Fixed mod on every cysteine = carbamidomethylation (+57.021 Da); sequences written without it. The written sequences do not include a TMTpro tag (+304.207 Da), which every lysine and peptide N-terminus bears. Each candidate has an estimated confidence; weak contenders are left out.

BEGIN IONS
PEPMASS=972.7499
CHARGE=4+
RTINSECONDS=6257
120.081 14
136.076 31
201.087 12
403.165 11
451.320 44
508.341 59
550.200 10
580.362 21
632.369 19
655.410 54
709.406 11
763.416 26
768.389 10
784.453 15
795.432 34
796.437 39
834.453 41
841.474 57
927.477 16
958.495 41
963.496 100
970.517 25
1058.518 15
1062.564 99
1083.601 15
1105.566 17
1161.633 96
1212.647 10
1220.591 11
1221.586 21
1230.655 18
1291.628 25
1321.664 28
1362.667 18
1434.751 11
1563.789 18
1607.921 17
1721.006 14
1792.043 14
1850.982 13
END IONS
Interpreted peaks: {"451.32": "y(1)+ +K", "508.34": "y(2)+ +G", "655.41": "y(3)+ +F", "784.45": "y(4)+ +E", "841.47": "y(5)+ +G", "970.52": "y(6)+ +E", "1083.60": "y(7)+ +L", "1212.65": "y(8)+ +E", "1850.98": "y(15)+", "763.42": "b(4)+", "834.45": "b(5)+ +A", "963.50": "b(6)+ +E", "1062.56": "b(7)+ +V", "1161.63": "b(8)+ +V", "1321.66": "b(9)+ +C", "1434.75": "b(10)+ +L", "1563.79": "b(11)+ +E", "201.09": "internal-AE", "403.17": "internal-CLE", "550.20": "internal-CLEM[+15.9949]", "120.08": "immonium F"}
First choice: EESLAEVVCLEM[+15.9949]VDLPLTGAQAELEGEFGK
Conf.: 0.99
Other contenders: none
PTMs: oxidation on M12 | Mass error: -0.3 ppm | Cleavages seen: 17 of 29 | Protein's organism: Rattus norvegicus | Order not shown by the fragments: E1-L4, M12-L15, P16-A22

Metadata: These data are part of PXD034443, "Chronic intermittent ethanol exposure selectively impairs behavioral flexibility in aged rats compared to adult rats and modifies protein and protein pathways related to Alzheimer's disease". Sample from Rattus norvegicus. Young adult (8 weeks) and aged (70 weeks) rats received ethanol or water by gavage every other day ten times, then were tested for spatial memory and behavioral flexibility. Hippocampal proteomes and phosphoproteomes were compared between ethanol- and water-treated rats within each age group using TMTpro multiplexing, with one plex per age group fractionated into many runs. The sample: material: hippocampus; time: young adult (8 weeks old at start); tmt mix: ethanol gavage and water gavage rats; fraction: 16. Digest: trypsin. Acquisition was done on Q Exactive HF.